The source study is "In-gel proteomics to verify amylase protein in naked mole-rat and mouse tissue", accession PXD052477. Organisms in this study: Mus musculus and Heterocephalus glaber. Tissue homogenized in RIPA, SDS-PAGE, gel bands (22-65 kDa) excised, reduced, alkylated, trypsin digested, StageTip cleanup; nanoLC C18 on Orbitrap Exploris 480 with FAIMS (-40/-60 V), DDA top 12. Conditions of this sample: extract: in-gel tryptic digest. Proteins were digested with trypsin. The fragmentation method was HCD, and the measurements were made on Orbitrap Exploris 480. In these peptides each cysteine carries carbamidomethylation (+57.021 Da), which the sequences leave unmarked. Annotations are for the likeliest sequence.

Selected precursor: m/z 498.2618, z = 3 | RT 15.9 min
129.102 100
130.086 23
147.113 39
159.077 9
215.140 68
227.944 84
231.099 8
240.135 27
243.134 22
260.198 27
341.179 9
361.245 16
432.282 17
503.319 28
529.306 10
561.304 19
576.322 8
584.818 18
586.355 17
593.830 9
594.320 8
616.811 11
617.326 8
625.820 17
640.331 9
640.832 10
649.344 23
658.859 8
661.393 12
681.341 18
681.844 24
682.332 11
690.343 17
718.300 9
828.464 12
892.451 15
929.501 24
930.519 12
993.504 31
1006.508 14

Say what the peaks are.
y(1) +K = 147.113 | y(2) +I = 260.198 | y(3) +T = 361.245 | y(4) +A = 432.282 | y(5) +A = 503.319 | y(8) +NQM[Oxidation] = 892.451 | y(9) +T = 993.504 | y(10)(2+) +K = 561.304 | y(11)(2+) +E = 625.820 | y(12)(2+) +E = 690.343 | b(2) +LE = 243.134 | y(1)-18 = 129.102 | y(1)-17 = 130.086 | y(6)-64 = 586.355 | y(8)-64 = 828.464 | y(9)-64 = 929.501 | y(10)-64(2+) = 529.306 | y(12)-18(2+) = 681.341 | a(2) = 215.140 | y(12)-18(2+) iso1 = 681.844

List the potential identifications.
LEEKTNQM[Oxidation]AATIK
Confidence: 99%

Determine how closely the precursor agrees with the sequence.
The calculated m/z comes out at 498.2607, for an error of +2.2 ppm.

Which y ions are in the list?
y1, y2, y3, y4, y5, y8, y9, y10, y11 and y12.

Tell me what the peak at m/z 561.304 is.
m/z 561.304 represents y(10)(2+), namely the last 10 residues (KTNQMAATIK), charge 2+.

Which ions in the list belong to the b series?
b2.